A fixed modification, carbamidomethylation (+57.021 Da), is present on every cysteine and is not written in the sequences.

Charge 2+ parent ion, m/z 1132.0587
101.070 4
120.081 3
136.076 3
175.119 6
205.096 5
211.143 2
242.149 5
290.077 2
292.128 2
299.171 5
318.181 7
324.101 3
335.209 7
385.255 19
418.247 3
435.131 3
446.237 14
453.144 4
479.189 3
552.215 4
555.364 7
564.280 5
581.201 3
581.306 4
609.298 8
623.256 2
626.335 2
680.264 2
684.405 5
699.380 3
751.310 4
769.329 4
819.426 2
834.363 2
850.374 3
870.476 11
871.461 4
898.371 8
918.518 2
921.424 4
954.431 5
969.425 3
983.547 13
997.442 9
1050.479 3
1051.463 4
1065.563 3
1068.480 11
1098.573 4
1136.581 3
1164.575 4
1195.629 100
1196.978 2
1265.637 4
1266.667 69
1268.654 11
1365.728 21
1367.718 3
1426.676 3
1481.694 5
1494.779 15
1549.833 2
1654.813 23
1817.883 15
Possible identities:
1. FGLQYCEVAPDLGEEGLPLR, 99%
PTMs: only the fixed ones; Elemental formula: C101H155N25O32S; Calculated monoisotopic mass: 2262.0991 Da; Mass error: +1.7 ppm; Intensity explained: 83%; Cleavages seen: 15 of 19; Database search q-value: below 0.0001
Peaks accounted for:
- 101.070: Q immonium
- 120.081: F immonium
- 136.076: Y immonium
- 175.119: y1
- 205.096: b2
- 211.143: int(LP)
- 242.149: int(LQ)
- 290.077: int(CE)
- 292.128: int(QY)
- 299.171: int(GLQ)
- 318.181: b3
- 324.101: int(YC)
- 385.255: y3
- 418.247: a4
- 435.131: int(YCE-H2O)
- 446.237: b4
- 453.144: int(YCE)
- 552.215: int(YCEV)
- 555.364: y5
- 581.201: int(QYCE)
- 581.306: a5
- 609.298: b5
- 684.405: y6
- 751.310: b6-H2O
- 769.329: b6
- 870.476: y8
- 898.371: b7
- 983.547: y9
- 997.442: b8
- 1050.479: b9-H2O
- 1051.463: b9-NH3
- 1068.480: b9
- 1098.573: y10
- 1195.629: y11
- 1266.667: y12
- 1365.728: y13
- 1494.779: y14
- 1654.813: y15
- 1817.883: y16

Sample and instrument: The digest was prepared with trypsin. Measured on Orbitrap Exploris 480 (HCD).